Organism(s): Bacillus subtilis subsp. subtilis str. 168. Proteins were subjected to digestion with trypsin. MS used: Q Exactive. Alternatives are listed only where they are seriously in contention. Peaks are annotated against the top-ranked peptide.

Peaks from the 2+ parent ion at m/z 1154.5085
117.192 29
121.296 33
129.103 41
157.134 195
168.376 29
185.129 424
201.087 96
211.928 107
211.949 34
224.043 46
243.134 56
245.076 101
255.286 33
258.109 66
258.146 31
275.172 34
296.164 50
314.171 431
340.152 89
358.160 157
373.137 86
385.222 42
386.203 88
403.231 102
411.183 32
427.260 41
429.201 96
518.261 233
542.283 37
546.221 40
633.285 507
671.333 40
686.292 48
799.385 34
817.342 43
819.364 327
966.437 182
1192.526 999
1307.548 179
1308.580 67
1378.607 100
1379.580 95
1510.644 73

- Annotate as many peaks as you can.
  m/z 275.172: y2
m/z 403.231: y3
m/z 518.261: y4
m/z 633.285: y5
m/z 819.364: y6
m/z 966.437: y7
m/z 1192.526: y9
m/z 1307.548: y10
m/z 185.129: b2
m/z 314.171: b3
m/z 427.260: b4
m/z 542.283: b5
m/z 799.385: b7
m/z 129.103: y1-H2O
m/z 258.146: y2-NH3
m/z 385.222: y3-H2O
m/z 386.203: y3-NH3
m/z 296.164: b3-H2O
m/z 157.134: a2
m/z 201.087: int(AE)
m/z 243.134: int(EL)
m/z 245.076: int(DE)
m/z 258.109: int(EQ)
m/z 340.152: int(ELD-H2O)
m/z 358.160: int(ELD)
m/z 373.137: int(DEQ)
m/z 429.201: int(AELD)

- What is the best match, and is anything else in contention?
  IAELDEQMADPEFWN[+0.9840]DQQK
Estimated probability: 99%
Other contenders: none